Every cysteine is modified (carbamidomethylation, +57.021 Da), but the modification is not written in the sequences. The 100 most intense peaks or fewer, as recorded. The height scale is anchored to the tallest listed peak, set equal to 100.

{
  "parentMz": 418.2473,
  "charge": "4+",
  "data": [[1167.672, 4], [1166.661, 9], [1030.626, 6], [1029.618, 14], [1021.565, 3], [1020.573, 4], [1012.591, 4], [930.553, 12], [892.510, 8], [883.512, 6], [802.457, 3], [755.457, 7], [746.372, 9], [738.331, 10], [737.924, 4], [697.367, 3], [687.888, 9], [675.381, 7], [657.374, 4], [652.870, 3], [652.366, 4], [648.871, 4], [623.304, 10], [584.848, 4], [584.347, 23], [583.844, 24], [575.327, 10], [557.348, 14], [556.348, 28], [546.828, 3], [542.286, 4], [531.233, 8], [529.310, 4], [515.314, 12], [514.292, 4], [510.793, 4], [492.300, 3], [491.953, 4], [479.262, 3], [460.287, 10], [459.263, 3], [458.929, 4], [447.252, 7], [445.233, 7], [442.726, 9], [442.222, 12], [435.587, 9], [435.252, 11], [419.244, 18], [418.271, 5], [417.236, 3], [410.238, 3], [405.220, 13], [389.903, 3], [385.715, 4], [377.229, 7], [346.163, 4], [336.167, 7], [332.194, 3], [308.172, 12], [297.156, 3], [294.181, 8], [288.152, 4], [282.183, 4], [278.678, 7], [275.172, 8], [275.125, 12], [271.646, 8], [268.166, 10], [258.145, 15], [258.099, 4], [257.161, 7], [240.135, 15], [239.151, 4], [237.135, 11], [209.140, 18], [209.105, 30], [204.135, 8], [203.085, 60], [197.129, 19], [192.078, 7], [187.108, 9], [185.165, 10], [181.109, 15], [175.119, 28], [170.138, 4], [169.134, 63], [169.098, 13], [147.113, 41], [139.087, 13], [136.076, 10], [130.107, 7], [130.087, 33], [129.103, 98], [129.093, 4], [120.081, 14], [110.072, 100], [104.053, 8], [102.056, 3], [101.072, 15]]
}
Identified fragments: imm. H (110.072) | y1-H2O (129.103) | a2 (169.134) | y1 (147.113) | y1-NH3 (130.087) | y10++ (583.844) | y10++ M+1 (584.347) | b2 (197.129) | imm. Q (101.072) | y4++ (240.135) | y2-NH3 (258.145) | y9 (1029.618) | imm. F (120.081) | y9++ (515.314) | y8 (930.553) | internal VAH (308.172) | y11+++ (435.252) | y10-NH3++ (575.327) | internal PVA (268.166) | y12++ (687.888) | y11+++ M+1 (435.587) | y2 (275.172) | y2-H2O (257.161) | y1-H2O M+1 (130.107) | internal VAHH (445.233) | y6 (675.381) | y9 M+1 (1030.626) | y13+++ (491.953) | internal PVAHH (542.286) | internal AHH (346.163) | y11++ (652.366) | y10++ M+2 (584.848) | y9-NH3 (1012.591) | a2 M+1 (170.138) | y12+++ (458.929) | y11++ M+1 (652.870) | b10++ (546.828) | y3 (332.194) | y12+++ M+1 (459.263) | y4 (479.262)
Candidate: VPVAHHVVRPVFGQK [99%]
Mods: none | Chemical formula: C78H124N24O17 | Calculated mass: 1668.9576 Da | Mass error: +1.5 ppm | Bonds covered: 12 of 14 | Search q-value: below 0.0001 | Organism: Neurospora crassa | Precursor neutral mass: 1668.960 Da

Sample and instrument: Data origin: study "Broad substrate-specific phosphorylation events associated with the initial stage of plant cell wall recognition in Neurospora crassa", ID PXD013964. Sample origin: Neurospora crassa. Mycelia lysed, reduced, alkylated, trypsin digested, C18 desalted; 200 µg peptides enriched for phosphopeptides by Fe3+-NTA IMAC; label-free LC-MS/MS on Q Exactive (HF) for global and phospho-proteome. Conditions of this sample: strain: FGSC 2489; genotype: wild type; medium: Vogel's salts, pre-grown on 2% sucrose; treatment: D-xylose; dose: 2 mM; time: 2 minute. Cleaved with trypsin.